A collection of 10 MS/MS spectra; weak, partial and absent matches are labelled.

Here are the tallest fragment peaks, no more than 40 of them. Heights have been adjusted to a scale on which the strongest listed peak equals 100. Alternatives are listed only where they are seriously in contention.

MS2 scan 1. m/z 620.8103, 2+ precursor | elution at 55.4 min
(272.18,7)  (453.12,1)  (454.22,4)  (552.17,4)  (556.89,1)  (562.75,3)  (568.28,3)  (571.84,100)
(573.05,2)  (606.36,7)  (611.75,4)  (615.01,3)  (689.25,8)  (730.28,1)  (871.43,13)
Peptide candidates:
1. (+229.16)-ASVSDLS(+79.97)PR | 60%
Assigned peaks:
(272.18,7) [y2]  (453.12,1) [n/a]  (454.22,4) [y4-H3PO4]  (552.17,4) [y4]  (556.89,1) [n/a]  (562.75,3) [n/a]  (568.28,3) [n/a]  (571.84,100) [prec-H3PO4²⁺]
(573.05,2) [n/a]  (606.36,7) [n/a]  (611.75,4) [prec-H2O²⁺]  (615.01,3) [n/a]  (689.25,8) [b5]  (730.28,1) [n/a]  (871.43,13) [b7-H3PO4]

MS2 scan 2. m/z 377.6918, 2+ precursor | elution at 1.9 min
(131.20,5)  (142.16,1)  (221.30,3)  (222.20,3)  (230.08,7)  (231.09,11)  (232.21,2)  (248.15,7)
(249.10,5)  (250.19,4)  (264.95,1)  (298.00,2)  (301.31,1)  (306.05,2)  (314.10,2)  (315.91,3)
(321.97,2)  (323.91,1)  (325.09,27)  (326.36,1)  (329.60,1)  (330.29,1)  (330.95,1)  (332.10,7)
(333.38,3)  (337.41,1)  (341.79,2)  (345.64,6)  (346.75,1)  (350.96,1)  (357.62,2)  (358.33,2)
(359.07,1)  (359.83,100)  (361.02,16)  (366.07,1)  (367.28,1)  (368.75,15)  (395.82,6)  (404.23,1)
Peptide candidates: none found

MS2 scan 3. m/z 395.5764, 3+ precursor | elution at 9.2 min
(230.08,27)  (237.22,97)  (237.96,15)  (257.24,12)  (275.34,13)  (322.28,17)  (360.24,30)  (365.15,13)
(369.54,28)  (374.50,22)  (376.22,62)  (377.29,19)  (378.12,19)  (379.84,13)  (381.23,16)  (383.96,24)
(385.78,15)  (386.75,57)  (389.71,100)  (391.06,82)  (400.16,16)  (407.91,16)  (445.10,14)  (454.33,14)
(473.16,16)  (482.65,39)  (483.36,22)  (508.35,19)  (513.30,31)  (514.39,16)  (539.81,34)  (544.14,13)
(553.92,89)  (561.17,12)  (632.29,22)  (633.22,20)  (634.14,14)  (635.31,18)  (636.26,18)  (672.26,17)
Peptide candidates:
1. (+229.16)-GVSAQHK(+229.16) | 65%
Assigned peaks:
(230.08,27) [n/a]  (237.22,97) [n/a]  (237.96,15) [n/a]  (257.24,12) [n/a]  (275.34,13) [n/a]  (322.28,17) [n/a]  (360.24,30) [n/a]  (365.15,13) [n/a]
(369.54,28) [n/a]  (374.50,22) [n/a]  (376.22,62) [y1]  (377.29,19) [y1 13C]  (378.12,19) [n/a]  (379.84,13) [n/a]  (381.23,16) [n/a]  (383.96,24) [n/a]
(385.78,15) [n/a]  (386.75,57) [n/a]  (389.71,100) [prec-H2O³⁺]  (391.06,82) [n/a]  (400.16,16) [y5²⁺]  (407.91,16) [n/a]  (445.10,14) [n/a]  (454.33,14) [n/a]
(473.16,16) [b3]  (482.65,39) [n/a]  (483.36,22) [n/a]  (508.35,19) [n/a]  (513.30,31) [y2]  (514.39,16) [n/a]  (539.81,34) [n/a]  (544.14,13) [b4]
(553.92,89) [n/a]  (561.17,12) [n/a]  (632.29,22) [n/a]  (633.22,20) [n/a]  (634.14,14) [n/a]  (635.31,18) [n/a]  (636.26,18) [n/a]  (672.26,17) [b5]

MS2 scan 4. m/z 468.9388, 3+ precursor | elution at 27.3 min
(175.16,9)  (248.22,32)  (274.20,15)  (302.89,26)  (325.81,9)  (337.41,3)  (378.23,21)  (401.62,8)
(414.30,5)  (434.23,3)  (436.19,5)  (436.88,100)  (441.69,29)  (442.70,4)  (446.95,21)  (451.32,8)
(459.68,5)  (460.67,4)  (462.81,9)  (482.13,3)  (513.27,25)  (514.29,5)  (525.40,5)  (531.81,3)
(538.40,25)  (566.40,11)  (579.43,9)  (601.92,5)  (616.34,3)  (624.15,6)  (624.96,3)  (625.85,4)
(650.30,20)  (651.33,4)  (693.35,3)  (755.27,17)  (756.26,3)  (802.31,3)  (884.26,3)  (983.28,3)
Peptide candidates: no confident match

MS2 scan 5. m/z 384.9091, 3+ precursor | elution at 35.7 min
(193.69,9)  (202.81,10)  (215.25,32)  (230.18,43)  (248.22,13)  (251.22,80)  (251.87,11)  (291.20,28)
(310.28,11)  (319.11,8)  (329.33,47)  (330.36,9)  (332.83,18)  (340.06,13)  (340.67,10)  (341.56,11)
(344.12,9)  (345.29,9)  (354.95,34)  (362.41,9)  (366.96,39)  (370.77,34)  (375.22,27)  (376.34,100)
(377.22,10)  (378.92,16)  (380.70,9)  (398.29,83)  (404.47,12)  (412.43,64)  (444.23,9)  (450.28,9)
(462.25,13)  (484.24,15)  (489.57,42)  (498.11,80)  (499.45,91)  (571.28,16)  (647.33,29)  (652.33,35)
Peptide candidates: no reliable match

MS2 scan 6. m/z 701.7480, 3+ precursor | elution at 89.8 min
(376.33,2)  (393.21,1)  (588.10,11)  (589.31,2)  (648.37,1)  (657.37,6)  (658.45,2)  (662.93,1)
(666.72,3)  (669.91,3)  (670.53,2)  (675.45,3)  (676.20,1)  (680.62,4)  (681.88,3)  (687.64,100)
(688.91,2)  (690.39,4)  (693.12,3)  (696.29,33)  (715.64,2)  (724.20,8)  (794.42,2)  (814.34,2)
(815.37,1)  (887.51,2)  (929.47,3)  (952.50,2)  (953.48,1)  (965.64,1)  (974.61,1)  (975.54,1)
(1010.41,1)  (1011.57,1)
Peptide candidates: none found

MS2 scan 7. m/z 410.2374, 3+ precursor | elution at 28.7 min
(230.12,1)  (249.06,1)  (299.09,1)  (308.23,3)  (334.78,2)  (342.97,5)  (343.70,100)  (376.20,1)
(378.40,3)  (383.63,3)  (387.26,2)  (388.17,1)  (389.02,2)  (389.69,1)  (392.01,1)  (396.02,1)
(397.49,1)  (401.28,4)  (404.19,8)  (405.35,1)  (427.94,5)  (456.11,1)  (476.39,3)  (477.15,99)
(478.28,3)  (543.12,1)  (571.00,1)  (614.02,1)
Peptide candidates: no confident match

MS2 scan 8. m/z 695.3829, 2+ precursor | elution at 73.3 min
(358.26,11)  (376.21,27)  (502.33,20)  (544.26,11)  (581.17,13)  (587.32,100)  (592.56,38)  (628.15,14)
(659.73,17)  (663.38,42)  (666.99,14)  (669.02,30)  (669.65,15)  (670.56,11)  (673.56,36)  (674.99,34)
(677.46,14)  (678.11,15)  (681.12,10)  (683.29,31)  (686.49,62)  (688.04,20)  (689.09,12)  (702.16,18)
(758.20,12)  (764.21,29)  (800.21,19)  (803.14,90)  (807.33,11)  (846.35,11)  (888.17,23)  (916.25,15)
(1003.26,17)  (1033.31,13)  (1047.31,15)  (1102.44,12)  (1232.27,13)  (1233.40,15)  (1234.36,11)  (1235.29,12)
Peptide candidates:
1. (+229.16)-ITEDDLWIR | 60%
Assigned peaks:
(358.26,11) [n/a]  (376.21,27) [n/a]  (502.33,20) [n/a]  (544.26,11) [n/a]  (581.17,13) [n/a]  (587.32,100) [y4]  (592.56,38) [n/a]  (628.15,14) [n/a]
(659.73,17) [n/a]  (663.38,42) [n/a]  (666.99,14) [n/a]  (669.02,30) [n/a]  (669.65,15) [n/a]  (670.56,11) [n/a]  (673.56,36) [n/a]  (674.99,34) [n/a]
(677.46,14) [n/a]  (678.11,15) [n/a]  (681.12,10) [n/a]  (683.29,31) [n/a]  (686.49,62) [prec-H2O²⁺]  (688.04,20) [b4]  (689.09,12) [b4 13C]  (702.16,18) [y5]
(758.20,12) [n/a]  (764.21,29) [n/a]  (800.21,19) [y6-NH3]  (803.14,90) [b5]  (807.33,11) [n/a]  (846.35,11) [n/a]  (888.17,23) [n/a]  (916.25,15) [b6]
(1003.26,17) [n/a]  (1033.31,13) [n/a]  (1047.31,15) [y8]  (1102.44,12) [b7]  (1232.27,13) [n/a]  (1233.40,15) [n/a]  (1234.36,11) [n/a]  (1235.29,12) [n/a]

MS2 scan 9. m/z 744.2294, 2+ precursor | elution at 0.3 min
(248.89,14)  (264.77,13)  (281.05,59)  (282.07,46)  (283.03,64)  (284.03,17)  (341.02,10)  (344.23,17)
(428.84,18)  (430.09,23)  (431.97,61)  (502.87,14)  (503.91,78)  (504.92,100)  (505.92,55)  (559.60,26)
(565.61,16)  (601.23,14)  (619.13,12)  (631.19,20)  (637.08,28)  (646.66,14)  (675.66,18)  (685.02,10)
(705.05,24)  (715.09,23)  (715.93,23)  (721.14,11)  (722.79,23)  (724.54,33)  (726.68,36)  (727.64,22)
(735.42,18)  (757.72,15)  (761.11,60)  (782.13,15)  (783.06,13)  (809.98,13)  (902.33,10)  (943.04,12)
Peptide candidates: no peptide assigned

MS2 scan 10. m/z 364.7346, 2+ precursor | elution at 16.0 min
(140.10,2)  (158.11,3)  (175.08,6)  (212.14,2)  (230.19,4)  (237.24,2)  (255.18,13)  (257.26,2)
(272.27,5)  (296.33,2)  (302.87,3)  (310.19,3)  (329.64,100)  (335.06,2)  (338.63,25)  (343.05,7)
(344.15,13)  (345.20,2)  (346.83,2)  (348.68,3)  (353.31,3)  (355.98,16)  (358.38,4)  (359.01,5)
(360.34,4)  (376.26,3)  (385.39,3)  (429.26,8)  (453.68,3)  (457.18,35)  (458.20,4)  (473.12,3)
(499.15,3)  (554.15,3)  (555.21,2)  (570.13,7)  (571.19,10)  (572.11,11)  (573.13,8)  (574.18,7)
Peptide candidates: no reliable match

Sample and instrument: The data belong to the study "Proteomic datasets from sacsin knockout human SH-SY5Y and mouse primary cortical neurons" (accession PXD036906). Biological source: Mus musculus. Protease used: trypsin. Fragmentation method: CID. MS2 resolution: low (0.5 m/z tolerance).